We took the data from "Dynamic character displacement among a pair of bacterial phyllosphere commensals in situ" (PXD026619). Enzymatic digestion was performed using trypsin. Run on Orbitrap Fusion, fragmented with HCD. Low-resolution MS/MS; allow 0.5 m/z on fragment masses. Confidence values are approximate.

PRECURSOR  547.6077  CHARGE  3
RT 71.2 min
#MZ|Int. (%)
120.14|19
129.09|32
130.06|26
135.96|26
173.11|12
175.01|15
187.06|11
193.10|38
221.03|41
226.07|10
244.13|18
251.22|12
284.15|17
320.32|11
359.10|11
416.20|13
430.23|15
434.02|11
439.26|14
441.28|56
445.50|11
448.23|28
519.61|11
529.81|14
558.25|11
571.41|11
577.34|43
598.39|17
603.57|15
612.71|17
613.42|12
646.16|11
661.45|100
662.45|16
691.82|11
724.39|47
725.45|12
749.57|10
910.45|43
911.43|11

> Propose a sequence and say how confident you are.
  GYVPADKWFESVSR (prob. 99%)

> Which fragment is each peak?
{"imm(F)": 120.14, "imm(Y)": 135.96, "y1+": 175.01, "a2+": 193.10, "b2+": 221.03, "y2-H2O+": 244.13, "y4-H2O+": 430.23, "y11+++": 441.28, "y4+": 448.23, "y5+": 577.34, "y10++": 612.71, "y11++": 661.45, "y6+": 724.39, "y6+ isotope": 725.45, "y7+": 910.45, "y7+ isotope": 911.43}

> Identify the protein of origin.
GH92 family glycosyl hydrolase (N4G62_05625, A0ABU5LNK7, Sphingomonas sanguinis), residues 465 to 478.

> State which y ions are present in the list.
y1, y4, y5, y6, y7, y10 and y11.

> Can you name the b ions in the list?
b2.